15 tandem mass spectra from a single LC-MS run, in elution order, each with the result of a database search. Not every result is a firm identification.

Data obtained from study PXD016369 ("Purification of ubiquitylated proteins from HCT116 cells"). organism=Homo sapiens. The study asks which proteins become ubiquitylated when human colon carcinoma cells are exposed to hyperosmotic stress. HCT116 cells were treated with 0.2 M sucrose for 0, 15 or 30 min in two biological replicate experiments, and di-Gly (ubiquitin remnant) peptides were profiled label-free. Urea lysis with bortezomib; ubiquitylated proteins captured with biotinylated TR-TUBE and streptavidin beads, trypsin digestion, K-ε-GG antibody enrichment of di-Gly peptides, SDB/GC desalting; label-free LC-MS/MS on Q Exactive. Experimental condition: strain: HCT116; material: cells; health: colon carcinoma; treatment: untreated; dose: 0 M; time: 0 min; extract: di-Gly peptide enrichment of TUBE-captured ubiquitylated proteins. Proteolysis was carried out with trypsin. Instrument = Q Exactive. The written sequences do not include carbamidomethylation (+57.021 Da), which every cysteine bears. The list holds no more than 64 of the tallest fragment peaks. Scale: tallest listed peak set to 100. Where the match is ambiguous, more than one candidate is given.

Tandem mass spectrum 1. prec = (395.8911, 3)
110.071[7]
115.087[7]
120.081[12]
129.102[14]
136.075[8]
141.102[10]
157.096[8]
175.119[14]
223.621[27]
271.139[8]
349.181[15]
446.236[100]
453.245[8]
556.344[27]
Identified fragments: 175.12 is y1, 349.18 is y3, 446.24 is y4, 223.62 is y4 2+, 556.34 is b4
Sequence: LK(gg)LSPSPSSR - 90%
Precursor mass error: +0.1 ppm; Precursor neutral mass: 1184.651 Da; Residues the ladder does not order: L1-S4, P5-S6

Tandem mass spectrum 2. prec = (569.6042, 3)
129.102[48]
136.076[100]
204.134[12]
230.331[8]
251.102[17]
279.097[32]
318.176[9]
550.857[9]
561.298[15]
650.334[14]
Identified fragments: 204.13 is y2, 318.18 is y3, 561.30 is y6, 650.33 is y12 2+, 279.10 is b2, 129.10 is y1-H2O, 251.10 is a2, 136.08 is imm Y
Sequence: YDEPLGK(gg)NDGSVNGK - 90%
Precursor mass error: +0.0 ppm; Precursor neutral mass: 1705.791 Da; Residues the ladder does not order: Y1-D2, P4-D9, G10-V12, G14-K15

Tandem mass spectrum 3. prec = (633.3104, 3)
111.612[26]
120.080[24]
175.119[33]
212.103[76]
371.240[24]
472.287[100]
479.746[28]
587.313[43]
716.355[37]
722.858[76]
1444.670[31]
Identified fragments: 175.12 is y1, 371.24 is y3, 472.29 is y4, 587.31 is y5, 716.36 is y6, 479.75 is y7 2+, 722.86 is y12 2+, 212.10 is b3, 120.08 is imm F
Sequence: GGPNQPGQGFK(gg)EDTPVR - 99%
Precursor mass error: +0.8 ppm; Precursor neutral mass: 1896.909 Da; Residues the ladder does not order: G1-P3, N4-Q5, P6-F10, P15-V16

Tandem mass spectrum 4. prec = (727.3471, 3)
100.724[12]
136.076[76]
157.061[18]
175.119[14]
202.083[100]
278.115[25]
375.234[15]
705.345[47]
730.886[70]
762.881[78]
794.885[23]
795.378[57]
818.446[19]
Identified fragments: 175.12 is y1, 375.23 is y3, 705.35 is y6, 818.45 is y7, 794.89 is y12 2+, 202.08 is b2, 795.38 is b12 2+, 762.88 is y12-CH4SO 2+, 278.12 is NY internal, 136.08 is imm Y
Sequence: SNYNLPM(ox)HK(gg)M(ox)INTDLSR - 90%
Precursor mass error: +2.0 ppm; Precursor neutral mass: 2179.019 Da; Residues the ladder does not order: S1-N2, Y3-L5, P6-M10, T13-D14, L15-S16

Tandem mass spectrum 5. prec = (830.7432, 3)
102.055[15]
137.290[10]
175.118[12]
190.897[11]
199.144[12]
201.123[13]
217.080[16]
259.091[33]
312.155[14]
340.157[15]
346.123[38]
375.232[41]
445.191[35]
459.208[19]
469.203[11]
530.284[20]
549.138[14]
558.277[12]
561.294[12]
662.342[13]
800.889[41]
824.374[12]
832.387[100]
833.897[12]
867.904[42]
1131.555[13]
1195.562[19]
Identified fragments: 175.12 is y1, 375.23 is y3, 561.29 is y5, 662.34 is y6, 1195.56 is y10, 832.39 is y14 2+, 867.90 is y15 2+, 201.12 is b2, 459.21 is b4, 558.28 is b5, 312.16 is b3-H2O, 199.14 is VV internal, 217.08 is SE internal, 259.09 is EE internal, 340.16 is PNQ internal, 346.12 is SEE internal, 445.19 is SEEV internal, 469.20 is PNQE internal, 102.06 is imm E
Sequence: LSEEVVVAPNQESGM(ox)K(gg)TADSLR - 90%
Precursor mass error: +0.4 ppm; Precursor neutral mass: 2489.208 Da; Residues the ladder does not order: L1-S2, P9-E12, S13-K16, A18-D19, S20-L21

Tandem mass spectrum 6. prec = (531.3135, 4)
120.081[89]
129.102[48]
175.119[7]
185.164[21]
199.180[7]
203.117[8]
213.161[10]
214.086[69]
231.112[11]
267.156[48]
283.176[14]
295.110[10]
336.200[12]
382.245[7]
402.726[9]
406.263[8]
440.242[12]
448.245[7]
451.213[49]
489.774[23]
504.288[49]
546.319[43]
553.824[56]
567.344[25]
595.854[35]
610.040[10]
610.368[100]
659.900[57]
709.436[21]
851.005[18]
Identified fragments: 504.29 is y9 2+, 553.82 is y10 2+, 610.37 is y11 2+, 659.90 is y12 2+, 709.44 is y13 2+, 567.34 is y16 3+, 610.04 is y17 3+, 295.11 is b2, 402.73 is b7 2+, 129.10 is y1-H2O, 231.11 is b2-CH4SO, 185.16 is VL-CO internal, 213.16 is VL internal, 283.18 is KPG internal, 382.25 is PGKV internal, 120.08 is imm F
Sequence: FM(ox)KPGKVVLVLAGRYSGRK - 90%
Precursor mass error: +0.2 ppm; Precursor neutral mass: 2121.225 Da; Residues the ladder does not order: F1-M2, P4-K6, L11-K19

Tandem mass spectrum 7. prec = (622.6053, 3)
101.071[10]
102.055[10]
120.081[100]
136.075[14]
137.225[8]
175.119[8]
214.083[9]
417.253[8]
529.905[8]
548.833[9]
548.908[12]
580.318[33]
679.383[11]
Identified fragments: 175.12 is y1, 417.25 is y2, 580.32 is y3, 679.38 is y4, 101.07 is a2, 102.06 is imm E, 120.08 is imm F, 136.08 is imm Y
Sequence: GAFFM(ox)DEDEEVYK(gg)R - 90%
Precursor mass error: +0.2 ppm; Precursor neutral mass: 1864.794 Da; Residues the ladder does not order: G1-E10

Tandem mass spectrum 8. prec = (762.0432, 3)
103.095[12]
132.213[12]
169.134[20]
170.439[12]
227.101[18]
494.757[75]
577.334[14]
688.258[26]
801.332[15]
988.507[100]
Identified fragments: 577.33 is y4, 988.51 is y8, 494.76 is y8 2+, 688.26 is b7, 801.33 is b8, 227.10 is PE internal
Sequence: M(ox)GGEAPELALDPVPQDASTK(gg)K - 55% or M(ox)GGEAPELALDPVPQDASTKK(gg) - 5%
Precursor neutral mass: 2283.108 Da

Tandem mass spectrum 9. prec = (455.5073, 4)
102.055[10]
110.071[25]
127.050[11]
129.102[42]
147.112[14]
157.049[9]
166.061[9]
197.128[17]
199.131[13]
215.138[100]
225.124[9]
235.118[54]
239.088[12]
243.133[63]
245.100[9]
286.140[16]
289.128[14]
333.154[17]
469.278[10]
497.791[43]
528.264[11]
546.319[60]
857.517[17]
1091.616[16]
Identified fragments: 147.11 is y1, 857.52 is y6, 497.79 is y7 2+, 546.32 is y8 2+, 243.13 is b2, 528.26 is b5, 129.10 is y1-H2O, 225.12 is b2-H2O, 215.14 is a2, 235.12 is PH internal, 286.14 is LGD internal, 102.06 is imm E, 110.07 is imm H
Sequence: IELGDVTPHNIK(gg)QLK - 90%
Precursor mass error: +0.1 ppm; Precursor neutral mass: 1818.000 Da; Residues the ladder does not order: I1-E2, L3-D5, V6-T7, N10-L14

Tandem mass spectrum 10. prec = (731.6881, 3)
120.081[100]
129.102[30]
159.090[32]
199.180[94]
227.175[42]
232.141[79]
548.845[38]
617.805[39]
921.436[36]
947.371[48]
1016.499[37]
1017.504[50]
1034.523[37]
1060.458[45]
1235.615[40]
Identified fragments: 921.44 is y7, 1034.52 is y8, 947.37 is b8, 1060.46 is b9, 129.10 is y1-H2O, 1016.50 is y8-H2O, 1017.50 is y8-NH3, 159.09 is imm W
Sequence: WKDSDEADLVLAK(gg)EANM(ox)K - 60%
Precursor neutral mass: 2192.042 Da

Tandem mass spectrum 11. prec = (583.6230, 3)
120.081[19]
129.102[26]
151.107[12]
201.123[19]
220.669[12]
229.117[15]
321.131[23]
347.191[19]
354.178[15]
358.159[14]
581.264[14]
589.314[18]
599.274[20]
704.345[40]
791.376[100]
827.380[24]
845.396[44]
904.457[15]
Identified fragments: 347.19 is y3, 589.31 is y5, 704.35 is y6, 791.38 is y7, 904.46 is y8, 845.40 is b7, 129.10 is y1-H2O, 354.18 is b2-H2O, 599.27 is b5-H2O, 827.38 is b7-H2O, 201.12 is LS internal, 229.12 is LD internal, 358.16 is DLE internal
Sequence: EK(gg)GSTLDLSDLEAEK - 90%
Precursor mass error: -0.2 ppm; Precursor neutral mass: 1747.847 Da; Residues the ladder does not order: E1-D7, L11-E12, A13-K15

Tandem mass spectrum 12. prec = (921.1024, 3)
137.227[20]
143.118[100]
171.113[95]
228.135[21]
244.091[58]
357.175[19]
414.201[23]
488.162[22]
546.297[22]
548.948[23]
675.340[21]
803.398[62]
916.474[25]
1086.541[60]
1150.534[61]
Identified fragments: 546.30 is y3, 675.34 is y4, 803.40 is y5, 916.47 is y6, 1150.53 is y8, 171.11 is b2, 414.20 is b4, 143.12 is a2, 228.14 is NI internal, 244.09 is EN internal, 357.18 is ENI internal, 488.16 is NEED internal
Sequence: AVENIQINEEDNEISM(ox)LQEK(gg)ER - 90%
Precursor mass error: -0.7 ppm; Precursor neutral mass: 2760.285 Da; Residues the ladder does not order: A1-V2, E3-N4, I5-I14, S15-M16, K20-R22

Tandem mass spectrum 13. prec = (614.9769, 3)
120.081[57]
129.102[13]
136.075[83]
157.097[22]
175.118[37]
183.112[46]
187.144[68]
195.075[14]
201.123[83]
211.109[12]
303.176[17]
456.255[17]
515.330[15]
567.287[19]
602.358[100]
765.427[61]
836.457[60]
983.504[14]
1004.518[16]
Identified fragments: 175.12 is y1, 515.33 is y4, 602.36 is y5, 765.43 is y6, 836.46 is y7, 983.50 is y8, 211.11 is b2-H2O, 567.29 is b4-H2O, 201.12 is a2, 456.26 is VNK(gg) internal, 120.08 is imm F, 136.08 is imm Y
Sequence: EVNK(gg)FQM(ox)AYSNLLR - 90%
Precursor mass error: -0.3 ppm; Precursor neutral mass: 1841.909 Da; Residues the ladder does not order: E1-Q6, N11-L13

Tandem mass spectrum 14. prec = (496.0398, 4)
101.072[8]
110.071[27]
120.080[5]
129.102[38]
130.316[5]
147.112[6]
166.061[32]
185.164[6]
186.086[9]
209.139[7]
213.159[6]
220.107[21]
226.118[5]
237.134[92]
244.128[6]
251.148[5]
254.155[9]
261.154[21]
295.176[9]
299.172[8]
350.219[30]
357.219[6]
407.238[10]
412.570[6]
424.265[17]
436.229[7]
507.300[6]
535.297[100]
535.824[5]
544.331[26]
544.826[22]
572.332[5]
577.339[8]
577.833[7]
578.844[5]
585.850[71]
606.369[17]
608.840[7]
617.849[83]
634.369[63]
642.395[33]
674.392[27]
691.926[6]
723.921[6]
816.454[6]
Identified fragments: 147.11 is y1, 261.15 is y2, 544.33 is y9 2+, 617.85 is y10 2+, 674.39 is y11 2+, 723.92 is y12 2+, 816.45 is y14 2+, 237.13 is b2, 350.22 is b3, 407.24 is b4, 535.30 is b5, 634.37 is b6, 129.10 is y1-H2O, 244.13 is y2-NH3, 357.22 is y6-H2O 2+, 535.82 is y9-NH3 2+, 585.85 is y10-CH4SO 2+, 608.84 is y10-H2O 2+, 642.40 is y11-CH4SO 2+, 691.93 is y12-CH4SO 2+, 209.14 is a2, 507.30 is a5, 606.37 is a6, 185.16 is VI-CO internal, 186.09 is GQ internal, 213.16 is VI internal, 251.15 is HI internal, 299.17 is IGQ internal, 436.23 is HIGQ internal, 101.07 is imm Q, 110.07 is imm H
Sequence: VHIGQVIM(ox)SIRTKLQNK - 99%
Precursor mass error: -0.1 ppm; Precursor neutral mass: 1980.130 Da; Residues the ladder does not order: V1-H2, S9-Q15

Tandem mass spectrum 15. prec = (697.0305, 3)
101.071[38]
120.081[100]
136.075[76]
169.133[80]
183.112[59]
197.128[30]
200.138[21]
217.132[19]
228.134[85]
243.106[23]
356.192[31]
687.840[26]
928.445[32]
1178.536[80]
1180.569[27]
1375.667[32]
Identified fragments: 928.45 is y6, 1178.54 is y8, 687.84 is y10 2+, 228.13 is b2, 356.19 is b3, 200.14 is a2, 169.13 is PV-CO internal, 197.13 is PV internal, 243.11 is NQ internal, 101.07 is imm Q, 120.08 is imm F, 136.08 is imm Y
Sequence: LNQVIFPVSYNDK(gg)FYK - 80% or LNQVIFPVSYNDKFYK(gg) - 10%
Precursor neutral mass: 2088.070 Da